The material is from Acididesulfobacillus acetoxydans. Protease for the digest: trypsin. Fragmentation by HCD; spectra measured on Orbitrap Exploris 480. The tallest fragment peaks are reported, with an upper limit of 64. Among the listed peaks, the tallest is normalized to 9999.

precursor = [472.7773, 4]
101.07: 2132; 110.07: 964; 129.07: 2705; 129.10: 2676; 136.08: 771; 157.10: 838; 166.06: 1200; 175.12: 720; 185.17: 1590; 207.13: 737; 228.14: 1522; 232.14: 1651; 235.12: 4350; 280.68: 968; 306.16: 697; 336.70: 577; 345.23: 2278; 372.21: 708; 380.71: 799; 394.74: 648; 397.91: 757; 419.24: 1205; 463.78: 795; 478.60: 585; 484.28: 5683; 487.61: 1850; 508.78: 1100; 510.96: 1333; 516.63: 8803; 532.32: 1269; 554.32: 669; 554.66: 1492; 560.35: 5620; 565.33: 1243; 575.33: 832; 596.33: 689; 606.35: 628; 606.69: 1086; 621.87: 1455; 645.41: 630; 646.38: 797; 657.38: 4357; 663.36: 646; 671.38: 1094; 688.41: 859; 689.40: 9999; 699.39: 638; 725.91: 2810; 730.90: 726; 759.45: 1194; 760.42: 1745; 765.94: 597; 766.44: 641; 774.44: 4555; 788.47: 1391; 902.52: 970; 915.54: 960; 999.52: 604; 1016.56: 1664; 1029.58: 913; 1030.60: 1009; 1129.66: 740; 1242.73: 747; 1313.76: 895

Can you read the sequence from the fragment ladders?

Precursor m/z 472.7773 at 4+ works out to 1887.080 Da neutral mass.

y-ion series, C-terminus onward, starting at 19.018 (water plus a proton):
y1 175.12: +156.10 = R
y2 232.14: +57.02 = G
y3 345.23: +113.09 = L/I
y5 560.35: +215.12 = a gap, perhaps K + S
y6 689.40: +129.05 = E
y7 788.47: +99.07 = V
y8 902.52: +114.05 = N
y9 1016.56: +114.04 = N
y10 1129.66: +113.10 = L/I
y11 1242.73: +113.07 = L/I
y12 1313.76: +71.03 = A
How far from the last y ion to MH+? 574.33 = a gap, not read here

b-ion series, N-terminus onward, starting at 1.007 (a proton):
b(n) 129.07: +128.06 = a gap, perhaps Q, or A + G
b(n) 228.14: +99.07 = V
b(n) 575.33: +347.19 = a gap, not read here
b(n) 646.38: +71.05 = A
b(n) 759.45: +113.07 = L/I

What the steps support is {128.06}V{347.19}ALLNNVE{215.12}LGR; they leave the rest open. Read L as L or I.

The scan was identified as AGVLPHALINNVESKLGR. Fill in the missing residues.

128.06 = AG (calculated 128.059)
347.19 = LPH (calculated 347.196)
215.12 = SK (calculated 215.127)
Its calculated mass is 1887.069 Da, and the precursor gives 1887.080.

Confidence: almost certain
Fragment matches: 175.12 (y(1)+); 232.14 (y(2)+); 345.23 (y(3)+); 560.35 (y(5)+); 280.68 (y(5)++); 689.40 (y(6)+); 788.47 (y(7)+); 394.74 (y(7)++); 902.52 (y(8)+); 1016.56 (y(9)+); 508.78 (y(9)++); 1129.66 (y(10)+); 565.33 (y(10)++); 1242.73 (y(11)+); 621.87 (y(11)++); 1313.76 (y(12)+); 657.38 (y(12)++); 725.91 (y(13)++); 484.28 (y(13)+++); 774.44 (y(14)++); 516.63 (y(14)+++); 554.32 (y(15)+++); 606.35 (y(17)+++); 129.07 (b(2)+); 228.14 (b(3)+); 575.33 (b(6)+); 646.38 (b(7)+); 759.45 (b(8)+); 671.38 (y(6)-H2O+); 999.52 (y(9)-NH3+); 765.94 (y(14)-NH3++); 699.39 (b(14)-H2O++); 101.07 (a(2)+); 129.10 (internal GV-CO); 157.10 (internal GV); 207.13 (internal PH-CO); 235.12 (internal PH); 306.16 (internal PHA); 419.24 (internal LPHA); 532.32 (internal PHALI); 110.07 (imm(H)); 766.44 (y(14)-NH3++ iso1)